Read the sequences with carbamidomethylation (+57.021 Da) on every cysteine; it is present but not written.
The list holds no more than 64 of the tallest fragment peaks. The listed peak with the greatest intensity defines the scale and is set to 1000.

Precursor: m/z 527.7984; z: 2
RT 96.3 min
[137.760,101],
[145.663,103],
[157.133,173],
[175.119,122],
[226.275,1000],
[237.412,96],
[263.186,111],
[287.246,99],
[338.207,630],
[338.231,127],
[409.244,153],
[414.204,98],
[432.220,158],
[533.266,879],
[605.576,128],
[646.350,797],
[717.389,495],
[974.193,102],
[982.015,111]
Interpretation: (pyro)-QLLALTQER, 99%
Mods: cyclisation to pyroglutamate on the N-terminus
Formula: C46H79N13O15
Theoretical neutral mass: 1053.5819 Da
Intensity explained: 61%
Bond coverage: 5 of 8
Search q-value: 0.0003
Measured neutral mass: 1053.582 Da
Order not shown by the fragments: Q1-L3, Q7-E8
Fragment matches: 175.119 y1+; 432.220 y3+; 533.266 y4+; 646.350 y5+; 717.389 y6+; 338.207 b3+; 409.244 b4+; 414.204 y3-H2O+

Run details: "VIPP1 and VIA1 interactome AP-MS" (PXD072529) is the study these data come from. The study covers Synechocystis sp. PCC 6803 and Chlamydomonas reinhardtii. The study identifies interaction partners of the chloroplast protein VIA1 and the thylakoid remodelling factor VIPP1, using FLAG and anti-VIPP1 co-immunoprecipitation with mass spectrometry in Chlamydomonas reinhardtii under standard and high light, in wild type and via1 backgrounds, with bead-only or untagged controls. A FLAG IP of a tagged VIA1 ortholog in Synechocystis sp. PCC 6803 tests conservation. Recorded for this sample: extract: co-immunoprecipitation eluate, in-gel trypsin digest. The protease here was trypsin. Fragmentation type: HCD.